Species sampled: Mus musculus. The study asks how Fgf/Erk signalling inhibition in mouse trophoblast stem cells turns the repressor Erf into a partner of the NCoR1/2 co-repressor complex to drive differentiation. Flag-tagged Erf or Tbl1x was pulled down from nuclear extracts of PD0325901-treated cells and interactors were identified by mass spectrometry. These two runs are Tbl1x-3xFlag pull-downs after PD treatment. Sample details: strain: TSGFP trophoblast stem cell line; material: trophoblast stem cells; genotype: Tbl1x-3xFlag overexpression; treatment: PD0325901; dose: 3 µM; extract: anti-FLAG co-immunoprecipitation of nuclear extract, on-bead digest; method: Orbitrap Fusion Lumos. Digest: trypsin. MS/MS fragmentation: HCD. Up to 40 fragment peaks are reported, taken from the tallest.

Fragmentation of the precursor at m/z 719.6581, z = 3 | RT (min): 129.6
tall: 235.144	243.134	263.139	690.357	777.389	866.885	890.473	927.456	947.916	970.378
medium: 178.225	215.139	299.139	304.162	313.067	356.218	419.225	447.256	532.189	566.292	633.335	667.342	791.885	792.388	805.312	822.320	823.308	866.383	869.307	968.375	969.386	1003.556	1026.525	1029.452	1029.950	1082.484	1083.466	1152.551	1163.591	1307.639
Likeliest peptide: VYYC[Methylthio]FQGSHVPYTFGGGTK
Match probability: 99%
Bonds covered: 11 of 18 | Observed mass: 2155.952 Da | Peptide ends: one end was not made by the enzyme | Order not fixed by the main ion series: F5-Q6, G7-S8, P11-Y12, G15-K19
Peaks accounted for: 927.456 (y9), 235.144 (a2), 947.916 (y17^2), 263.139 (b2), 866.885 (y16^2 isotope), 866.383 (y16^2), 1026.525 (y10), 1307.639 (y13), 1029.950 (y18^2 isotope), 792.388 (y15^2 isotope), 791.885 (y15^2), 1029.452 (y18^2), 419.225 (y5), 1163.591 (y11), 667.342 (y7), 566.292 (y6), 313.067 (internal YC[Methylthio])